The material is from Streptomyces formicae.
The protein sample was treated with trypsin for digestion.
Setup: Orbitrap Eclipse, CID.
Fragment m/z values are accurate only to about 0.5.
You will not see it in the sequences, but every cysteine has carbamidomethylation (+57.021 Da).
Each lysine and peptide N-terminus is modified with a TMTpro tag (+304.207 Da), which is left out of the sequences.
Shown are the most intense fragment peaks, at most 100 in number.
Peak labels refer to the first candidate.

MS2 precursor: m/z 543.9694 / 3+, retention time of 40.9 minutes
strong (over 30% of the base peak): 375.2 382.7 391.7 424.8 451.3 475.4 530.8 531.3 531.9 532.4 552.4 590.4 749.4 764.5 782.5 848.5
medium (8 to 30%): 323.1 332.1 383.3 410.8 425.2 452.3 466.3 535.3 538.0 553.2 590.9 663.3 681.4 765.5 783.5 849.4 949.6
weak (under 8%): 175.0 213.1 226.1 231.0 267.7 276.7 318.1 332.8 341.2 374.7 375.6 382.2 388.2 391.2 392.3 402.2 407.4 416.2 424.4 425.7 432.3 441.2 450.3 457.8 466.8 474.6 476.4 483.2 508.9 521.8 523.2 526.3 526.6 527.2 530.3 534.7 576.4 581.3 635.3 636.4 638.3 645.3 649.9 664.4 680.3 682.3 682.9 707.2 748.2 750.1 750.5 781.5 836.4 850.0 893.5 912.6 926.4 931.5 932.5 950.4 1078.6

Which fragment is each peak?
- y1+ +K, 451.3
- y2+ +T, 552.4
- y2++, 276.7
- y3+ +E, 681.4
- y4+ +T, 782.5
- y4++, 391.7
- y5++ +V, 441.2
- b1+ +S, 392.3
- b3+ +EN, 635.3
- b4+ +N, 749.4
- b4++, 375.2
- b5+ +V, 848.5
- b5++, 424.8
- b6+ +T, 949.6
- b6++, 475.4
- b8++ +ET, 590.4
- y2-NH3+, 535.3
- y3-H2O+, 663.3
- y5-H2O++, 432.3
- b6-H2O++, 466.3
- b7-H2O++, 530.8
- b8-H2O++, 581.3
- prec-H2O+++, 538.0
- y1+ isotope, 452.3
- y2+ isotope, 553.2
- y3+ isotope, 682.3
- y4+ isotope, 783.5
- b5+ isotope, 849.4
- b6+ isotope, 950.4

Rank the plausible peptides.
SENNVTETK - confident

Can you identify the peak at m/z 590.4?
The ion b8++ accounts for m/z 590.4: the first 8 residues (SENNVTET), charge 2+.

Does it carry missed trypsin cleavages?
None.